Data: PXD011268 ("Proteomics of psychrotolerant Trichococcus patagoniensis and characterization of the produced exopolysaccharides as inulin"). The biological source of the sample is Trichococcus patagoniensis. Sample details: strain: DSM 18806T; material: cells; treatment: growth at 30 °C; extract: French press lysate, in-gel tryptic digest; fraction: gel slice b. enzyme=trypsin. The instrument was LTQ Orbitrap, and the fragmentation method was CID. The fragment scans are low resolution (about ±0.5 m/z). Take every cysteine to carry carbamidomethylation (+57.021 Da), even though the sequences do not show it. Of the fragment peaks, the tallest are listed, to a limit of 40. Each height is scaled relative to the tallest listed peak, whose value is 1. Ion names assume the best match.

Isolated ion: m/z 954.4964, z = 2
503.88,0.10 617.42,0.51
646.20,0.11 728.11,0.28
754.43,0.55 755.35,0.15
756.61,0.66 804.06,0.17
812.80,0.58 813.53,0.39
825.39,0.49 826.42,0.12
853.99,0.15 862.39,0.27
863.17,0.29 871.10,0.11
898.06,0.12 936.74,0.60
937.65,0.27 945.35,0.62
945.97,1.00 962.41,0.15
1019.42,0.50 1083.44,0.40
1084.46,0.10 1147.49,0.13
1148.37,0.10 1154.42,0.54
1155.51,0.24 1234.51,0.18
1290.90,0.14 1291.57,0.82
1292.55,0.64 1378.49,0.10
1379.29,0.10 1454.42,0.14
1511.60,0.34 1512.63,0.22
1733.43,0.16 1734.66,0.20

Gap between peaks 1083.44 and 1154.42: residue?
Here the gap is 70.98, a match for alanine (A) with its residue mass of 71.04.

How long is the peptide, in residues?
18 amino acid residues.

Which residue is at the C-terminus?
The residue is arginine (R).

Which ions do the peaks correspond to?
617.42 b6+ or y5+
728.11 y13++
754.43 y6+
755.35 y6+ M+1
756.61 y14++
804.06 y15-H2O++
812.80 y15++
825.39 y7+
826.42 y7+ M+1
862.39 y16++
898.06 y17++
945.35 precursor-H2O++
962.41 y8+
1019.42 y9+
1083.44 b11+
1084.46 b11+ M+1
1147.49 y10+
1148.37 y10+ M+1
1154.42 b12+
1155.51 b12+ M+1
1234.51 y11+
1291.57 y12+
1292.55 y12+ M+1
1378.49 b14+
1379.29 b14+ M+1
1511.60 y14+
1512.63 y14+ M+1

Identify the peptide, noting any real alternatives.
IAVIGYGSQGHAHSQNLR, 0.99

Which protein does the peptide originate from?
Ketol-acid reductoisomerase (NADP(+)) (ilvC, A0A2T5IKW6), residues 20 to 37.

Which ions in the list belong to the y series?
y6, y7, y8, y9, y10, y11, y12, y13, y14, y15, y16 and y17.

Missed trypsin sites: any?
It has none.

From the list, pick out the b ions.
b11, b12 and b14.